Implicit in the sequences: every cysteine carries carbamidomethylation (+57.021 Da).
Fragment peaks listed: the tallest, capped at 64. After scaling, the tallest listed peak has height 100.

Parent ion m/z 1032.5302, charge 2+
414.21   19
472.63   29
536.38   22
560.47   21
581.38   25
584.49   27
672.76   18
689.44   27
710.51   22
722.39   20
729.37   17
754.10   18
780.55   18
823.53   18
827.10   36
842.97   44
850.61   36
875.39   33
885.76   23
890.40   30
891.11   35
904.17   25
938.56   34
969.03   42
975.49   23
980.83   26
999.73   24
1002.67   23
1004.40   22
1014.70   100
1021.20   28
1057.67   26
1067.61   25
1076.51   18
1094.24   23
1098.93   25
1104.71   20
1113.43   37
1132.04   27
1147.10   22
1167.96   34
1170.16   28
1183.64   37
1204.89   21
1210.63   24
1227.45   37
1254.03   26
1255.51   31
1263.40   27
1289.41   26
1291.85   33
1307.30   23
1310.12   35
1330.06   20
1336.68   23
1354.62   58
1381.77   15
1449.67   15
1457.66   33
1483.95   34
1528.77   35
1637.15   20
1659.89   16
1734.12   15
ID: [+26.0157]-VAIILANEFEDIEYSSPK
Posterior probability: 0.80
Other contenders: none of these - 0.20
Measured neutral mass: 2063.046 Da
Fragment assignments: 581.38: y5; 710.51: y6 +E; 823.53: y7 +I; 938.56: y8 +D; 1067.61: y9 +E; 1457.66: y12 +NEF; 729.37: y12++; 1528.77: y13 +A; 536.38: b5; 850.61: b8 +ANE; 1483.95: b13

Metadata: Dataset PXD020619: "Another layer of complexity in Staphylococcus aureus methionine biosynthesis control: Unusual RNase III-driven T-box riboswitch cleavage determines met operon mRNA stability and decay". The material is from Staphylococcus aureus subsp. aureus str. Newman. Recorded for this sample: strain: Newman; material: cells; medium: chemically defined medium without methionine; treatment: methionine addition after methionine deprivation; dose: 10 mM methionine. Peptides were produced with trypsin as the protease. MS2 resolution: low (0.5 m/z tolerance).